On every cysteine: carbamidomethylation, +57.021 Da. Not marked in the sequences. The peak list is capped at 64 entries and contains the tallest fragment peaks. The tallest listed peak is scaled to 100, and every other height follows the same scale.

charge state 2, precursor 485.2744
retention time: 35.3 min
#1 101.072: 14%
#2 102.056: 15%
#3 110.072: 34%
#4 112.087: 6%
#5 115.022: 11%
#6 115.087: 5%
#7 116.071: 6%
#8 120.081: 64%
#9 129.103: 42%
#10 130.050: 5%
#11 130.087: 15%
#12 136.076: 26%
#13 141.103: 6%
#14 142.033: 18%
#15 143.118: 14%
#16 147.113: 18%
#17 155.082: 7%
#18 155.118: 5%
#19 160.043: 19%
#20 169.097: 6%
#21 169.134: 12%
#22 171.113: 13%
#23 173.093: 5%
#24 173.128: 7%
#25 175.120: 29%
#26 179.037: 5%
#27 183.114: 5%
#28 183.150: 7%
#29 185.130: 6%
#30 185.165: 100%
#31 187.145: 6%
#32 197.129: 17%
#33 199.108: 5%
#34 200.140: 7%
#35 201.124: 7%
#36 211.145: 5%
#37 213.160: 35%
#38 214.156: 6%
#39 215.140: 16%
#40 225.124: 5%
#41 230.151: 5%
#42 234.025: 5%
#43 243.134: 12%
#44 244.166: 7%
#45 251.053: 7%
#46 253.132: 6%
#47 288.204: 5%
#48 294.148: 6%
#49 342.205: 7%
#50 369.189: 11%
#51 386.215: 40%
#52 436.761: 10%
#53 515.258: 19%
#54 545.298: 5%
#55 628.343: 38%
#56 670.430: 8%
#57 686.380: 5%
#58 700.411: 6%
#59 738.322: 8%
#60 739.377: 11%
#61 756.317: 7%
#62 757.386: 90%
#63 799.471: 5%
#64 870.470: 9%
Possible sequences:
  VIEIEPNR: 0.99
Molecular formula: C42H72N12O14
Mass error: +5.3 ppm
Matched intensity: 46%
Measured neutral mass: 968.534 Da
Order not shown by the fragments: P6-N7
Peaks accounted for:
175.12: y(1)
386.22: y(3)
515.26: y(4)
628.34: y(5)
757.39: y(6)
870.47: y(7)
213.16: b(2)
342.21: b(3)
369.19: y(3)-NH3
739.38: y(6)-H2O
185.17: a(2)
215.14: internal-IE-CO
225.12: internal-IE-H2O
243.13: internal-IE
102.06: immonium E
112.09: immonium R-NH3

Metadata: The sample was digested using trypsin. Recorded with HCD fragmentation (instrument: Q Exactive).